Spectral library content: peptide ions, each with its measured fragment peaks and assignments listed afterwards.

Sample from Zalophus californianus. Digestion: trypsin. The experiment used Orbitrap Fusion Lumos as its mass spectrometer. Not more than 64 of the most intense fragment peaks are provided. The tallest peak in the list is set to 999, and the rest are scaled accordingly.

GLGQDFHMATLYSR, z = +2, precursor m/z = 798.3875
(136.075,134) (immonium Y)
(143.118,251) (a2)
(147.112,70)
(158.092,50) (y1-NH3)
(171.113,160) (b2)
(173.128,111)
(175.119,241) (y1)
(186.087,97) (int(GQ))
(201.123,81)
(228.134,65) (b3)
(244.093,55) (int(QD))
(245.126,48) (y2-NH3)
(245.162,71)
(262.151,89) (y2)
(284.088,68)
(285.134,106) (int(FH))
(301.114,145) (int(GQD))
(308.170,47)
(320.134,188)
(400.162,64) (int(DFH))
(405.224,112)
(408.188,96) (y3-NH3)
(425.214,153) (y3)
(433.219,215)
(436.183,70)
(489.745,184) (y8(2+))
(538.298,127) (y4)
(546.302,86)
(557.247,43)
(563.276,66) (y9(2+))
(585.245,53)
(620.790,58) (y10(2+))
(639.344,262) (y5)
(675.812,51) (y11-H2O(2+))
(676.309,93) (y11-NH3(2+))
(704.825,45) (y12-NH3(2+))
(710.382,643) (y6)
(713.333,238) (y12(2+))
(716.297,45)
(727.351,128) (a7)
(755.346,129) (b7)
(769.874,44) (y13(2+))
(775.416,48)
(780.867,62)
(781.372,64)
(789.380,52) (prec-H2O(2+))
(789.878,73) (prec-NH3(2+))
(810.389,54)
(823.408,54) (y7-H2O)
(841.423,999) (y7)
(841.868,47)
(886.390,72) (b8)
(957.425,49) (b9)
(961.457,52) (y8-NH3)
(971.439,46)
(978.481,771) (y8)
(1021.488,57)
(1040.458,43) (b10-H2O)
(1125.549,377) (y9)
(1134.490,48)
(1171.555,48) (b11)
(1240.576,382) (y10)
(1334.616,51) (b12)
(1425.652,128) (y12)
Est. probability: 99%

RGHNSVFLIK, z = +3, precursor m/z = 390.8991
(110.071,911) (immonium H)
(120.080,990) (immonium F)
(129.102,857) (y1-H2O)
(130.065,359)
(130.086,791) (y1-NH3)
(136.075,262)
(147.113,999) (y1)
(149.023,481)
(155.081,186)
(158.092,91)
(159.091,424)
(162.100,235)
(165.069,87)
(166.061,99)
(169.133,165)
(173.092,102)
(175.119,664)
(187.144,93) (y3(2+))
(192.077,89)
(195.087,133)
(209.103,329)
(226.119,193)
(233.120,197) (b4(2+))
(233.165,190)
(239.113,169)
(245.095,159)
(246.182,131)
(254.126,88)
(258.145,241)
(260.197,171) (y2)
(261.160,161)
(262.638,112)
(267.630,243) (b5-H2O(2+))
(276.156,150)
(276.636,412) (b5(2+))
(303.660,129)
(310.177,108)
(312.174,143)
(317.164,119) (b6-H2O(2+))
(323.193,122) (a3)
(326.173,158) (b6(2+))
(327.178,377)
(343.209,352)
(345.177,93)
(347.190,103)
(351.189,280) (b3)
(358.180,163)
(359.219,155)
(363.191,116)
(389.186,107)
(393.250,197)
(472.259,102)
(480.247,111)
(506.334,96)
(516.290,522)
(520.349,98) (y4)
(552.265,127) (b5)
(617.367,199)
(619.386,95)
(651.333,226) (b6)
(724.386,113)
(770.406,115) (a7)
(798.402,191) (b7)
(883.492,153)
Est. probability: 99%

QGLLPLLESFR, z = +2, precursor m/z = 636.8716
(120.081,57) (immonium F)
(129.102,24)
(136.076,30)
(143.118,24)
(147.113,21)
(158.093,18) (a2)
(159.092,17)
(168.077,69) (b2-H2O)
(175.119,44) (y1)
(183.149,54) (int(LP-CO))
(186.088,94) (b2)
(199.181,22) (int(LL-CO))
(201.124,81)
(209.104,47)
(211.145,51) (int(LP))
(215.140,19) (int(LE-CO))
(227.176,22) (int(LL))
(229.119,49)
(243.135,16) (int(LE))
(249.171,16)
(251.151,28)
(254.150,26)
(271.178,32) (a3)
(277.166,26)
(281.162,92) (b3-H2O)
(282.146,68) (b3-NH3)
(294.183,18)
(299.173,321) (b3)
(316.152,19)
(322.188,41) (y2)
(324.229,16) (int(LLP))
(326.172,16)
(366.178,18)
(366.252,35)
(367.238,19)
(387.189,24)
(394.247,62) (b4-H2O)
(395.235,18)
(409.221,61) (y3)
(412.259,19) (b4)
(431.247,71) (y7(2+))
(453.210,23)
(506.240,16)
(524.250,82)
(538.276,50)
(552.244,19)
(566.296,44)
(588.302,26)
(592.310,16)
(609.338,73)
(619.330,34)
(627.866,89) (prec-H2O(2+))
(651.348,111) (y5)
(687.396,16)
(764.433,76) (y6)
(802.434,33)
(844.463,37) (y7-NH3)
(861.486,999) (y7)
(931.474,44)
(974.571,169) (y8)
(1044.558,24)
(1045.582,27)
(1087.653,56) (y9)
(1144.678,43) (y10)
Est. probability: 99%

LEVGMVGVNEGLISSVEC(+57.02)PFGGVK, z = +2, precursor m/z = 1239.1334
(215.139,144) (a2)
(243.134,272) (b2)
(281.150,117)
(286.141,72) (int(EVG))
(288.139,246) (int(VGM))
(301.116,65) (int(NEG))
(302.152,102) (int(PFG))
(303.203,71) (y3)
(323.173,99)
(342.200,103) (b3)
(345.159,77) (int(GMVG))
(359.172,66) (int(PFGG))
(359.214,67)
(360.225,221) (y4)
(380.219,102)
(399.168,124)
(399.226,163) (b4)
(401.224,73)
(414.197,74) (int(NEGL))
(416.233,66)
(417.181,108) (int(EVGM))
(430.246,87)
(436.257,67)
(437.252,97)
(444.229,108)
(453.273,101)
(454.269,218)
(458.242,134) (int(PFGGV))
(464.253,83)
(465.255,104)
(502.271,89) (a5)
(507.294,67) (y5)
(516.251,72)
(530.266,204) (b5)
(535.290,107)
(536.296,194)
(584.313,130)
(587.288,93)
(604.348,999) (y6)
(606.333,117)
(607.332,130)
(624.354,64)
(668.350,72) (b7-H2O)
(686.358,136) (b7)
(723.425,77)
(746.369,65)
(747.349,77) (y7-NH3)
(764.379,584) (y7)
(875.409,68) (y8-H2O)
(893.423,400) (y8)
(992.490,218) (y9)
(1079.523,343) (y10)
(1148.542,63) (y11-H2O)
(1166.556,901) (y11)
(1221.691,212)
(1279.641,484) (y12)
(1392.726,117) (y13)
(1449.747,491) (y14)
(1578.785,173) (y15)
(1675.811,70) (y16-NH3)
(1692.831,353) (y16)
(1791.893,68) (y17)
(1848.923,373) (y18)
(1947.986,79) (y19)
Est. probability: 99%